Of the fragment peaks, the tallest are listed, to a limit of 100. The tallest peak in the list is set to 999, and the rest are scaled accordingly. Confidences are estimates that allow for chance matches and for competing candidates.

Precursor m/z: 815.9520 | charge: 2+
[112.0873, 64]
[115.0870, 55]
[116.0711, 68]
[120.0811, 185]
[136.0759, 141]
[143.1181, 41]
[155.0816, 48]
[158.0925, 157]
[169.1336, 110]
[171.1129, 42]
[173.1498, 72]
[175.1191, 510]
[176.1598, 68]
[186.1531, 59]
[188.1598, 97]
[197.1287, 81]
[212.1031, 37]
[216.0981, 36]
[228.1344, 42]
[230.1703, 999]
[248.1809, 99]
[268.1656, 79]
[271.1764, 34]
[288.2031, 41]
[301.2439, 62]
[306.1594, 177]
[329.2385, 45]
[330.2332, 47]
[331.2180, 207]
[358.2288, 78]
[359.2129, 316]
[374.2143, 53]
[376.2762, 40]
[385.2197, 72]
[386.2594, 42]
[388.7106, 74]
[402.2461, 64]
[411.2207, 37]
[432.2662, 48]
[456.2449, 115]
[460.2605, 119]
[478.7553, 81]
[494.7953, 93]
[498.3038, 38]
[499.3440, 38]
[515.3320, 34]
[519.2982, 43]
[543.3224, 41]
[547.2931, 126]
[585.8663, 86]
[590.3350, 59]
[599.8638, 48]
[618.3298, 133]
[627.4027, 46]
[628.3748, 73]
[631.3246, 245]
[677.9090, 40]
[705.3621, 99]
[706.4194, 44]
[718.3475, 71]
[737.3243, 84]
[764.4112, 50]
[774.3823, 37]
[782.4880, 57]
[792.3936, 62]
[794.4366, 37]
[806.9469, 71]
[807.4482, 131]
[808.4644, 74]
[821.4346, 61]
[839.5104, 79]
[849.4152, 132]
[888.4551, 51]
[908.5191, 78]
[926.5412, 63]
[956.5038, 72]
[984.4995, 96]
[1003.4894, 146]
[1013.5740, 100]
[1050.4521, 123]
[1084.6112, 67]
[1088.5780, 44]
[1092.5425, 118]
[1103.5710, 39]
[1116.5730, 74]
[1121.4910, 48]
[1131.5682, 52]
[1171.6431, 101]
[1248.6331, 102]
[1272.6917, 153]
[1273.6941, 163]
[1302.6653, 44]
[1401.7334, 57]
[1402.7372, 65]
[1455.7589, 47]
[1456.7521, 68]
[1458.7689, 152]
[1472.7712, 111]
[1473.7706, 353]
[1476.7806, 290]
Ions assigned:
* 175.1191 = y1
* 288.2031 = y2
* 402.2461 = y4
* 515.3320 = y5
* 782.4880 = y8
* 839.5104 = y9
* 926.5412 = y10
* 1013.5740 = y11
* 1084.6112 = y12
* 1171.6431 = y13
* 1272.6917 = y14
* 359.2129 = b1
* 460.2605 = b2
* 547.2931 = b3
* 618.3298 = b4
* 705.3621 = b5
* 792.3936 = b6
* 849.4152 = b7
* 1003.4894 = b9
* 1116.5730 = b10
* 158.0925 = y1-NH3
* 271.1764 = y2-NH3
* 385.2197 = y4-NH3
* 498.3038 = y5-NH3
* 774.3823 = b6-H2O
* 331.2180 = a1
* 432.2662 = a2
* 519.2982 = a3
* 590.3350 = a4
* 1088.5780 = a10
* 806.9469 = precursor-H2O²⁺
* 212.1031 = int(GPG)
* 228.1344 = int(LGG)
* 268.1656 = int(PGL)
* 112.0873 = Imm-R-NH3
* 230.1703 = whole tag
* 807.4482 = precursor-H2O²⁺ isotope
* 1273.6941 = y14 isotope
Candidate peptides:
1. (tmt)-ETSASSGPGLLGGLR (prob. 99%)
Elemental formula: C66[13C]4H120N19[15N]O24
Theoretical neutral mass: 1629.8889 Da
Mass error: +0.3 ppm
Intensity explained: 48%
Bonds covered: 12 of 14
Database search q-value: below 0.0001
Source protein: CheA signal transduction histidine kinases, no good domain identification (Synpcc7942_2438, Q31KF1)
Residues: 119-133
Precursor neutral mass: 1629.889 Da
Residues the ladder does not order: P8-G9

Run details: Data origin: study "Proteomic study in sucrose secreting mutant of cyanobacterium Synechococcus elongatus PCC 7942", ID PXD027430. The sample material stems from Synechococcus elongatus PCC 7942 = FACHB-805. Proteomic analysis of a Synechococcus elongatus PCC 7942 strain engineered for inducible sucrose secretion, to see how sucrose export changes the proteome. Samples were TMT-labelled and pooled, so the single run holds several conditions mixed together. Protein pellets digested with trypsin in ammonium bicarbonate/trifluoroethanol after TCEP/iodoacetamide; C18 StageTip cleanup; TMT labelling, pooled, SepPak cleanup; nanoLC C18 125 min gradient; Q Exactive HF-X, top-10 HCD. Conditions of this sample: strain: PCC 7942. The protein sample was treated with trypsin for digestion.